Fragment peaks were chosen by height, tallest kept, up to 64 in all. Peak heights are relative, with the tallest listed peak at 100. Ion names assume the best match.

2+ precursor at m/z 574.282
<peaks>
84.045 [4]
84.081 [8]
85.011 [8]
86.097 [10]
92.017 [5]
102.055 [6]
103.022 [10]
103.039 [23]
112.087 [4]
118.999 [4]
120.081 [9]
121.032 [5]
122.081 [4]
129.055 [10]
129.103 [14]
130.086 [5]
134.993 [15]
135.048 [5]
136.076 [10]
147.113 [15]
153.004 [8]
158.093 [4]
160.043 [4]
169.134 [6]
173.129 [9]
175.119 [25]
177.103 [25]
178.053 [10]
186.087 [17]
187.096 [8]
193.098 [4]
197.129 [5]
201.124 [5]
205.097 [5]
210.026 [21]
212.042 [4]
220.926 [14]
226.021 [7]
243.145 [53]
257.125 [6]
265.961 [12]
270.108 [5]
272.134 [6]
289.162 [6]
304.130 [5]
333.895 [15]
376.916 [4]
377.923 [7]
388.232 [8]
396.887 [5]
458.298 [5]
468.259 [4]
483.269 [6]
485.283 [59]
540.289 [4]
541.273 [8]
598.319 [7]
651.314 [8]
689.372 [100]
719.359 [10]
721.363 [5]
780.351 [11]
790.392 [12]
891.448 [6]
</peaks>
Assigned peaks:
147.113,y(1)
719.359,y(7)
790.392,y(8)
891.448,y(9)
186.087,b(2)
257.125,b(3)
129.103,y(1)-H2O
130.086,y(1)-NH3
201.124,y(2)-NH3
158.093,a(2)
84.045,Imm-E-H2O
84.081,Imm-K-NH3
102.055,Imm-E
Proposed sequence: ANATAAESDVAK (80%)

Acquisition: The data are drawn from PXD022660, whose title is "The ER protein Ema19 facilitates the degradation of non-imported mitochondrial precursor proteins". The study's record names Chlamydomonas reinhardtii and Saccharomyces cerevisiae. Yeast grown in full glucose medium, glass-bead lysis, GFP-Trap pull-down, on-bead trypsin digest, C18 stage tips; 30 cm C18 column, 90 min gradient, Q Exactive HF, data-dependent top15 HCD. Recorded for this sample: material: cell lysate; medium: full medium with 2% glucose; extract: GFP-Trap co-immunoprecipitation, on-bead tryptic digest. The proteins had been digested by trypsin. The experiment used Q Exactive HF as its mass spectrometer. Charge deconvolution was applied to those fragments whose charge was readable.